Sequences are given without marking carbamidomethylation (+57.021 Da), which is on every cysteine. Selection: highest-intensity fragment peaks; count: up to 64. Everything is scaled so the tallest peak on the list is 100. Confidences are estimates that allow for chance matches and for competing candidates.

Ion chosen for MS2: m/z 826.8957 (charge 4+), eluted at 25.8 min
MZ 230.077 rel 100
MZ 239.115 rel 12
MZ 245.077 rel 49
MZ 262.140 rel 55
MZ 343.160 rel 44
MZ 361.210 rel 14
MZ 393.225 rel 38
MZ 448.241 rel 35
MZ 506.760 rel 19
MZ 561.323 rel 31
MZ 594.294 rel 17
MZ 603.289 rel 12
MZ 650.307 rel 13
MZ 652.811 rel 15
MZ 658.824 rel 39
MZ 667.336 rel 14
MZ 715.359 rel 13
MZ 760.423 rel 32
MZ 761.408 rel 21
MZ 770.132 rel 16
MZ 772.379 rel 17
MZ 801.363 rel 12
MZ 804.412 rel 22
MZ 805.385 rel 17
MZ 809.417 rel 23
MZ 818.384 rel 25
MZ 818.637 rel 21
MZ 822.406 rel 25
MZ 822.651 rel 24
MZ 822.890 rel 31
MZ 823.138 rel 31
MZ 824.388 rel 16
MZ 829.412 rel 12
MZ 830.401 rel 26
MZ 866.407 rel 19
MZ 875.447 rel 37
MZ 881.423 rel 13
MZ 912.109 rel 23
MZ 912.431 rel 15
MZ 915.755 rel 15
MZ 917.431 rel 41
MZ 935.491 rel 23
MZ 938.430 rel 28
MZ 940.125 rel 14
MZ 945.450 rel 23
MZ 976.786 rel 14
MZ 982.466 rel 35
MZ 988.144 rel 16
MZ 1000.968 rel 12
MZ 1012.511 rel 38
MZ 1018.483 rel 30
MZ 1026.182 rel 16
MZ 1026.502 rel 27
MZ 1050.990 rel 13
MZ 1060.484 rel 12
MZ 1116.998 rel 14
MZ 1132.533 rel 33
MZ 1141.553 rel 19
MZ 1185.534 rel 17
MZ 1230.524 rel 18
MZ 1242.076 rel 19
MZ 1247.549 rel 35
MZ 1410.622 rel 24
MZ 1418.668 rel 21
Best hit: NDIQTHIIHDELNNTQNYEHAQDISVDK, high, 99%
Modifications: none; Elemental formula: C139H214N42O52; Calculated monoisotopic mass: 3303.5392 Da; Error: +4.4 ppm; Intensity explained: 54%; Bonds covered: 21 of 27; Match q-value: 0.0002; Precursor neutral mass: 3303.554 Da
Matched peaks: 262.14 -> y2; 361.21 -> y3; 448.24 -> y4; 561.32 -> y5; 804.41 -> y7; 875.45 -> y8; 1012.51 -> y9; 506.76 -> y9++; 1141.55 -> y10; 652.81 -> y11++; 1418.67 -> y12; 824.39 -> y14++; 938.43 -> y16++; 1117.00 -> y19++; 1185.53 -> y20++; 1242.08 -> y21++; 945.45 -> y24+++; 988.14 -> y25+++; 230.08 -> b2; 343.16 -> b3; 822.41 -> b7; 935.49 -> b8; 594.29 -> b10++; 658.82 -> b11++; 715.36 -> b12++; 772.38 -> b13++; 829.41 -> b14++; 1000.97 -> b17++; 1050.99 -> y18-NH3++; 805.39 -> b7-NH3; 650.31 -> b11-NH3++; 239.12 -> internal TH; 245.08 -> internal DE

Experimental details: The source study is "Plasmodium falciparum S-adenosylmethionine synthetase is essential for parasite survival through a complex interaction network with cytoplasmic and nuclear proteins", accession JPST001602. The sample: organism: Plasmodium falciparum; strain: NF54; extract: streptavidin pull-down of biotinylated proteins; method: nanoLC-MS/MS Orbitrap Exploris 480 DDA positive mode. Peptides were produced with trypsin as the protease. How were the ions fragmented? By HCD.